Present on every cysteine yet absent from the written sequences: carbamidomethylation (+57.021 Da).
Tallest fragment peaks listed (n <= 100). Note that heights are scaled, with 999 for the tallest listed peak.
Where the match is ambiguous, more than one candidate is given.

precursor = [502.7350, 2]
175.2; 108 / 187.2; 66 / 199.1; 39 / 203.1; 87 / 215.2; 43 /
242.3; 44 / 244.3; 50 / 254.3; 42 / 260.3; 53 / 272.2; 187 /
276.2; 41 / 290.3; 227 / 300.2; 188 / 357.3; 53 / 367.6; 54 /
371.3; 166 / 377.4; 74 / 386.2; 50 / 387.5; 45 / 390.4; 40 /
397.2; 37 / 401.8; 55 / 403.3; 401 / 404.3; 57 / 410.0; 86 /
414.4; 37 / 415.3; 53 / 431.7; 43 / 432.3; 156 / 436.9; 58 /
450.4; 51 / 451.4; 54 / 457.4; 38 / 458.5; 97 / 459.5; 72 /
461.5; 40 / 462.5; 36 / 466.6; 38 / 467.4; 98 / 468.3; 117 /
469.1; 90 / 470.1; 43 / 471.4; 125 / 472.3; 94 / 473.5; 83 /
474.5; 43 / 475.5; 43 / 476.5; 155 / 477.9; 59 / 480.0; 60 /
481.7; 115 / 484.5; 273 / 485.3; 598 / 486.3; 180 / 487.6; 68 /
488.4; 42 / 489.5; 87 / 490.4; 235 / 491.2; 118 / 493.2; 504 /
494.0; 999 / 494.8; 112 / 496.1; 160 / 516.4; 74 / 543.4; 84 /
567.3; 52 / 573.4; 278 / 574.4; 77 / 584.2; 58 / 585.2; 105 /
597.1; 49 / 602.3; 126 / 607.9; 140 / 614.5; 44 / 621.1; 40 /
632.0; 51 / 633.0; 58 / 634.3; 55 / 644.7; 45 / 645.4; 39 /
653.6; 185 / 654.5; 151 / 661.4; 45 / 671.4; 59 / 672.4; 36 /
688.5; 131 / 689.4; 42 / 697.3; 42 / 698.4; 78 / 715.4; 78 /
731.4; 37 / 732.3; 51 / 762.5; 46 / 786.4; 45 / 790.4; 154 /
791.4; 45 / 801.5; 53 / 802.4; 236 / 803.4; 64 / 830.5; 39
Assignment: SDNDGLIDR
Reliability: near certain, 99%
Modified residues: none
Formula: C39H65N13O18
Monoisotopic mass: 1003.4571 Da
Mass error: -1.6 ppm
Intensity explained: 35%
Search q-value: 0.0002
Measured neutral mass: 1003.455 Da
Peak annotations: y1 or a2 at 175.2, b2 at 203.1, y2-18 at 272.2, y2 at 290.3, b3-17 at 300.2, y3 at 403.3, y3 iso1 at 404.3, b4 at 432.3, prec-18^2 at 494.0, y4 at 516.4, y5 at 573.4, b6-17 at 585.2, b6 at 602.3, y6-17 at 671.4, y6 at 688.5, y6 iso1 at 689.4, b7-17 at 698.4, b7 at 715.4, y7 at 802.4, y7 iso1 at 803.4, b8 at 830.5

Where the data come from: The specimen is from Magallana gigas. Experimental condition: material: gill mitochondria; extract: phosphoprotein-enriched mitochondrial proteins. Protease for the digest: trypsin. Fragment m/z values are accurate only to about 0.5.